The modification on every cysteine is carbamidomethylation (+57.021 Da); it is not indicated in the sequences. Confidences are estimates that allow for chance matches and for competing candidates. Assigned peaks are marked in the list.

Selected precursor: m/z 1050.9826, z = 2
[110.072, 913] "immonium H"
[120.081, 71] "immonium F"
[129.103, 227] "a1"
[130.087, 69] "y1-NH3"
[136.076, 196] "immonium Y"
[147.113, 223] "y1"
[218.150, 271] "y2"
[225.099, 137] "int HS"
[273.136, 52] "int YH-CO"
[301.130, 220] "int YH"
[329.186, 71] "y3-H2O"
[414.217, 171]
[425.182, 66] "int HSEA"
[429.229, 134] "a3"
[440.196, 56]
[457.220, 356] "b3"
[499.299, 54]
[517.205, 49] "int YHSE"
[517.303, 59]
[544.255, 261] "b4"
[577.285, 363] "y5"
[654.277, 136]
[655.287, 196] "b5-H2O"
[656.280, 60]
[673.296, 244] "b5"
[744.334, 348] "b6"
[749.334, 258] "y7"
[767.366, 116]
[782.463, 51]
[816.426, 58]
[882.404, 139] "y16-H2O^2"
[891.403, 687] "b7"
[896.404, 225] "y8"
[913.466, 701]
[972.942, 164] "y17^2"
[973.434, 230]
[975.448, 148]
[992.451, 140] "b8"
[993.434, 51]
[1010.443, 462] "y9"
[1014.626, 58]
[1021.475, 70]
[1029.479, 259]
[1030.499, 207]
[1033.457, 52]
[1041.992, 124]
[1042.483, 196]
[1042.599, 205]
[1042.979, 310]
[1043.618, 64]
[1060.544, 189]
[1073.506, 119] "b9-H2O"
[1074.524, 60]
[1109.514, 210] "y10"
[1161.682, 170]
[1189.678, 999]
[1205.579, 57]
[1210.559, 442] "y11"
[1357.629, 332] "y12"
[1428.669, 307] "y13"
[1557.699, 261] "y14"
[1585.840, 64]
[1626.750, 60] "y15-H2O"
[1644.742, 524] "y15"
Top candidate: (carb)-LYHSEAFTVNFGDTEEAK (confidence 0.99)
Precursor mass error: +3.3 ppm
Bonds covered: 13 of 17
Protein match: Alpha-1-antitrypsin (SERPINA1, P01009)
Organism: Homo sapiens

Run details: Species sampled: Homo sapiens. Protein cleavage by trypsin. Peptides were fragmented with HCD.